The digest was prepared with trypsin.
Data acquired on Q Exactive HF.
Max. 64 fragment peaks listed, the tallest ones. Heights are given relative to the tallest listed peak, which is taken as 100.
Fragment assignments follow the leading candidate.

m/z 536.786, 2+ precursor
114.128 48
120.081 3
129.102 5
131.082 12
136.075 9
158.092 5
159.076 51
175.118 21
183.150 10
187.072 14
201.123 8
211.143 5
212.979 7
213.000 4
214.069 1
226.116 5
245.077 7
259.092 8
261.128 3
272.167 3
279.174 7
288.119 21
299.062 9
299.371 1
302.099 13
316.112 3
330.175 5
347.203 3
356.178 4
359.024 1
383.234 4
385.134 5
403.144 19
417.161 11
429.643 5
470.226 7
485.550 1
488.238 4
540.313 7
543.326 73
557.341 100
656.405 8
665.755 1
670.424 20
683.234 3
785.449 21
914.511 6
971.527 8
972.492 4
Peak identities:
mz,ion
131.082,a2
158.092,y1-NH3
159.076,b2
175.118,y1
183.150,internal IP-CO
187.072,internal GE
211.143,internal IP
245.077,internal ED
279.174,y5 2+
288.119,b3
302.099,internal GED
330.175,y3-NH3
347.203,y3
385.134,b4-H2O
403.144,b4
540.313,y5-NH3
557.341,y5
670.424,y6
785.449,y7
Best match: TGEDIPITAR (confident, 99%)
Monoisotopic mass: 1071.5560 Da; Explained intensity: 57%; Bonds covered: 6 of 9; Measured neutral mass: 1071.557 Da